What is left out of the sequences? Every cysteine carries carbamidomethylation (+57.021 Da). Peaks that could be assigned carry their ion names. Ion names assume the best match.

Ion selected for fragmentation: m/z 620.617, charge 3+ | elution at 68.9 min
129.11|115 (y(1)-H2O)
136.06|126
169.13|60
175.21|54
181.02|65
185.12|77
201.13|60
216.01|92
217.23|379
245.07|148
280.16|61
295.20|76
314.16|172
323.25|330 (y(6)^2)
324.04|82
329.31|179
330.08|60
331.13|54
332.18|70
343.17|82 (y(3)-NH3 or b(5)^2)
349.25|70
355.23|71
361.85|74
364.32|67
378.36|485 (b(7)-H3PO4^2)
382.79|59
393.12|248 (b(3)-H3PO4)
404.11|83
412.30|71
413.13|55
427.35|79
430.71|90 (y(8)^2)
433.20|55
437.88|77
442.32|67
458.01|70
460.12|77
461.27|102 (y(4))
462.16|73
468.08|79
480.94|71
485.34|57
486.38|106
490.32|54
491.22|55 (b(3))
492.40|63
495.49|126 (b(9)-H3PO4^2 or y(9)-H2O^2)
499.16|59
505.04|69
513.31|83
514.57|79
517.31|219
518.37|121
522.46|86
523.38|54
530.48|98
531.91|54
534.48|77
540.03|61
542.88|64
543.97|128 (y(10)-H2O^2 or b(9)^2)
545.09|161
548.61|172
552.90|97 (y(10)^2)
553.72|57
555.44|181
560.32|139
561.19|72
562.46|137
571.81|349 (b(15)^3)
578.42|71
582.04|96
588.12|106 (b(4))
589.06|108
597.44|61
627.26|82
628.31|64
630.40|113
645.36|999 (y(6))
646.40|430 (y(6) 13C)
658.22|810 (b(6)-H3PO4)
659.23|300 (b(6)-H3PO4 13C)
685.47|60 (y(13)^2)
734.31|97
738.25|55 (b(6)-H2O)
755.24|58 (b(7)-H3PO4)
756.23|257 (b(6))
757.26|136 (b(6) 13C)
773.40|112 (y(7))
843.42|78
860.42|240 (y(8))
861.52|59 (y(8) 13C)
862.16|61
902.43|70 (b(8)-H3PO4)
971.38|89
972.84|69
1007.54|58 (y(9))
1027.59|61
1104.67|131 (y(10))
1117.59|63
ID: S(+79.97)RS(+79.97)PPAPFSQPSTGRK
Confidence: 0.99
Formula: C73H120N24O29P2
Bonds covered: 9 of 15
Source protein: Protein NRD1 (NRD1, P53617)
Organism: Saccharomyces cerevisiae
Residues the ladder does not order: S1-S3, P5-A6, P11-S12, T13-R15

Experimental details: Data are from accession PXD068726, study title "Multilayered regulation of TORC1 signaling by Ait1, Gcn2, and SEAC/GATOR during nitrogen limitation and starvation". Species sampled: Saccharomyces cerevisiae. The digest was prepared with trypsin. The measurements were made on Orbitrap Fusion Lumos. Fragment tolerance: 0.5 m/z.